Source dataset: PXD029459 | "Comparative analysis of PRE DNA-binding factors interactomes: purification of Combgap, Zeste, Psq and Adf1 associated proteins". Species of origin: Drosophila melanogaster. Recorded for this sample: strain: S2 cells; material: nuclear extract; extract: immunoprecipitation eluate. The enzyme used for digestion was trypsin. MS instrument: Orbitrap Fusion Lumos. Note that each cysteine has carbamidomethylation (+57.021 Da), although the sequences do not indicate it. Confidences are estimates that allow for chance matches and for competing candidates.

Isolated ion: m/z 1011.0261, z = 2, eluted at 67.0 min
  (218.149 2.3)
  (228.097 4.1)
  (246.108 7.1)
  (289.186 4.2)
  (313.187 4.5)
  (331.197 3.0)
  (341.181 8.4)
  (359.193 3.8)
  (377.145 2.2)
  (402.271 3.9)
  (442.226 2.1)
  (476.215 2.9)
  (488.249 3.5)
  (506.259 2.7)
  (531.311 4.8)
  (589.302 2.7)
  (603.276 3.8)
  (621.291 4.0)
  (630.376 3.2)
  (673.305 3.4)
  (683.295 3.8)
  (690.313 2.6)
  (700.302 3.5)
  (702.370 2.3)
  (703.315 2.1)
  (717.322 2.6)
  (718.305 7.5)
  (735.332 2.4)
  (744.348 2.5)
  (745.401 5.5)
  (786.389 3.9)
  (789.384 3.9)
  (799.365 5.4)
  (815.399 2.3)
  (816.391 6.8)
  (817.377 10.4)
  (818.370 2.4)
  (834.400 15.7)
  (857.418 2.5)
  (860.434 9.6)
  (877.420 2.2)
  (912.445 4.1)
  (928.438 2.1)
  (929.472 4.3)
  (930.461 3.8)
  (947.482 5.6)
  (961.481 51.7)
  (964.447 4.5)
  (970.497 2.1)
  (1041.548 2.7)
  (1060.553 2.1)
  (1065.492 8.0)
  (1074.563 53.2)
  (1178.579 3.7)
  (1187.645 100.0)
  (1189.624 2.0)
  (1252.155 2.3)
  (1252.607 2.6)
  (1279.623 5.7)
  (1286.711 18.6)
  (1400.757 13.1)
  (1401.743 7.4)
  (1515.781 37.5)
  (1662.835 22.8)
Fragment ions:
ion	m/z
y2	218.149
y3	289.186
y4	402.271
y5	531.311
y6	630.376
y7	745.401
y8	860.434
y9	961.481
y10	1074.563
y11	1187.645
y12	1286.711
y13	1400.757
y14	1515.781
y15	1662.835
b3	246.108
b4	359.193
b5	506.259
b6	621.291
b7	735.332
b8	834.400
b9	947.482
b10	1060.553
b3-H2O	228.097
b4-H2O	341.181
b5-H2O	488.249
b6-H2O	603.276
b7-H2O	717.322
b7-NH3	718.305
b8-H2O	816.391
b8-NH3	817.377
b9-H2O	929.472
b9-NH3	930.461
a4	331.197
internal-FDN	377.145
internal-DNVL	442.226
internal-FDNV	476.215
Putative peptide: SGTIFDNVLITDDVELAAK
ID confidence: near certain
Lower-ranked matches: none close
Molecular formula: C89H145N21O32 | Monoisotopic mass: 2020.0365 Da | Precursor mass error: +0.6 ppm | Matched intensity: 82% | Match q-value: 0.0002 | Protein's organism: Drosophila melanogaster | Measured neutral mass: 2020.038 Da
Likely also present: TPQNSADCTYNLSSTLTLTSTQYNSHK [z=3] - y8 964.447, y9 1065.492, y10 1178.579, y11 1279.623